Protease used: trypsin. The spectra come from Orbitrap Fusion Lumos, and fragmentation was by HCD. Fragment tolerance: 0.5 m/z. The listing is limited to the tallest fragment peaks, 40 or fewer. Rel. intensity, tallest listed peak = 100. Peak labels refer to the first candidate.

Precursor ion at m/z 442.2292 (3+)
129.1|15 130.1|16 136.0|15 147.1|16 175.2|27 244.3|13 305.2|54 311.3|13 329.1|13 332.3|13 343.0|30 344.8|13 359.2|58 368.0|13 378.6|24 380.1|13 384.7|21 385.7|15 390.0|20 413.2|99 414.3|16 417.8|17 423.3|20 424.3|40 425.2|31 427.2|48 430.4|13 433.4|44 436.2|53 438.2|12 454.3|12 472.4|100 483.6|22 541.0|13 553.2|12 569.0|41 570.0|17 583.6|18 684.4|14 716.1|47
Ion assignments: y(1) +R at 175.2, y(3) +SP at 359.2, y(4) +L at 472.4, y(5)^2 +H at 305.2, y(6)^2 +F at 378.6, b(3) +GER at 343.0, b(5) +PE at 569.0, b(6) +F at 716.1, b(7)^2 +H at 427.2, b(8)^2 +L at 483.6, precursor-18^3 at 436.2
Peptide matches:
  GERPEFHLSPR, probability 99%
Mods: none; Formula: C58H89N19O17; Theoretical neutral mass: 1323.6684 Da; Explained intensity: 46%; Cleavages seen: 6 of 10; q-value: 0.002; Measured neutral mass: 1323.666 Da; Residues whose order the peaks leave open: G1-R3, P4-E5, S9-P10